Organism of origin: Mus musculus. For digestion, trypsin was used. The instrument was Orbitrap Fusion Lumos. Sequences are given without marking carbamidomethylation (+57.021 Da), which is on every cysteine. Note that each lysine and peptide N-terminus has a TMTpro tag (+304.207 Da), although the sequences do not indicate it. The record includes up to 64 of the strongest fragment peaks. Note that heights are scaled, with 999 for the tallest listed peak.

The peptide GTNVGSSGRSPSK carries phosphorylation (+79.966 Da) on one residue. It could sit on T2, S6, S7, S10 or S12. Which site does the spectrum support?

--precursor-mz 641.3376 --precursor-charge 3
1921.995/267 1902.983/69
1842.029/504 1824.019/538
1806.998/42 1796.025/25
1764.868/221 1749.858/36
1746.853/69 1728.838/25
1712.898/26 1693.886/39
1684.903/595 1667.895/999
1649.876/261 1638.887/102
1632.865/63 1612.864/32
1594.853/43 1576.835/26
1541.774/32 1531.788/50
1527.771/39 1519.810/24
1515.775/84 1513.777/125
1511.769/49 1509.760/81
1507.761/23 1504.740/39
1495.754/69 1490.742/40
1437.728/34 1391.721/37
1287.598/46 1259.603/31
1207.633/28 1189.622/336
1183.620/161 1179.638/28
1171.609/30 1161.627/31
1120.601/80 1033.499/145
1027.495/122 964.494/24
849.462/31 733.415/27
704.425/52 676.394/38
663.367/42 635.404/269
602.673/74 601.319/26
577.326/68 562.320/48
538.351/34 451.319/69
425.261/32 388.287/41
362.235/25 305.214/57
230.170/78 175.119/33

Fits S10, not S12: y2 at 538.351, y3 at 635.404 and b10 at 1287.598. With the modification on S10 there is a fit to b8 at 964.494 and b9 at 1120.601; with it on S7 there is not. Take b8 at 964.494 and b9 at 1120.601: this evidence fits S10 and not S6. The modification is placed on S10, which gives GTNVGSSGRS[Phospho]PSK.

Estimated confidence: confident, 98%
Assigned peaks: tag ion at 305.214; b1 at 362.235; y1 at 451.319; y2 at 538.351; b3 at 577.326; y3 at 635.404; b4 at 676.394; y4-98 at 704.425; b5 at 733.415; b8 at 964.494; b9 at 1120.601; b10-98 at 1189.622; a10 at 1259.603; b10 at 1287.598; p at 1921.995